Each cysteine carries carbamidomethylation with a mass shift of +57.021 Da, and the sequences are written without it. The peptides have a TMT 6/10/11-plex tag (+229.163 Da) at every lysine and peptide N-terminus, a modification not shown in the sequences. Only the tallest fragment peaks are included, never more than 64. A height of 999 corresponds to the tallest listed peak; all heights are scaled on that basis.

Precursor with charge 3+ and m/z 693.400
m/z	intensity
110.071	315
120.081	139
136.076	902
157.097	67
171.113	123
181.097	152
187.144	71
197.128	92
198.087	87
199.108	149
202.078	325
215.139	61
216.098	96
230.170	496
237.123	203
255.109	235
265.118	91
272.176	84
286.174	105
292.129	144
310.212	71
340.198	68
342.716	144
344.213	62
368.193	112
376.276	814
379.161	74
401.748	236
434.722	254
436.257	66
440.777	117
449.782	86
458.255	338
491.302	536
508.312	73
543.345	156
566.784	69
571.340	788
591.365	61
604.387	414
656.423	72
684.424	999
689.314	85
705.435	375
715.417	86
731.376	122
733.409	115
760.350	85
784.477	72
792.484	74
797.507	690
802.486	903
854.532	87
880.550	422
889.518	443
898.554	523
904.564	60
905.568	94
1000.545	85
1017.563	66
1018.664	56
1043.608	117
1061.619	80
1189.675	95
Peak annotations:
* 376.276 = y1
* 491.302 = y2
* 604.387 = y3
* 705.435 = y4
* 802.486 = y5
* 401.748 = y5++
* 889.518 = y6
* 344.213 = b1
* 458.255 = b2
* 571.340 = b3
* 684.424 = b4
* 797.507 = b5
* 898.554 = b6
* 1061.619 = b7
* 1189.675 = b8
* 784.477 = y5-H2O
* 436.257 = y6-H2O++
* 1000.545 = y7-NH3
* 880.550 = b6-H2O
* 1043.608 = b7-H2O
* 543.345 = a3
* 171.113 = int(PT-CO)
* 181.097 = int(PT-H2O)
* 187.144 = int(LT-CO)
* 197.128 = int(LT-H2O)
* 198.087 = int(QS-H2O)
* 199.108 = int(PT)
* 215.139 = int(LT)
* 216.098 = int(QS)
* 237.123 = int(TY-CO)
* 265.118 = int(TY)
* 292.129 = int(YQ)
* 379.161 = int(YQS)
* 136.076 = imm(Y)
* 230.170 = tag ion
Putative peptide: NNIILTYQSPTLDK (99%)
Chemical formula: C88[13C]8H158N20[15N]2O28; Monoisotopic mass: 2077.1825 Da; Share of listed intensity explained: 77%; Cleavages seen: 13 of 13; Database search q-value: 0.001; From protein: D-alanyl-D-alanine carboxypeptidase/D-alanyl-D-alanine-endopeptidase (dacB, A0A411DQA5); Location: 296-309; Neutral mass: 2077.178 Da

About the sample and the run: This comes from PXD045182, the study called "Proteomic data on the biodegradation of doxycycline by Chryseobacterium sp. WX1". The material is from Chryseobacterium sp. P567. Enzyme: trypsin. Mass spectrometer: Orbitrap Exploris 480. Fragmentation method: HCD.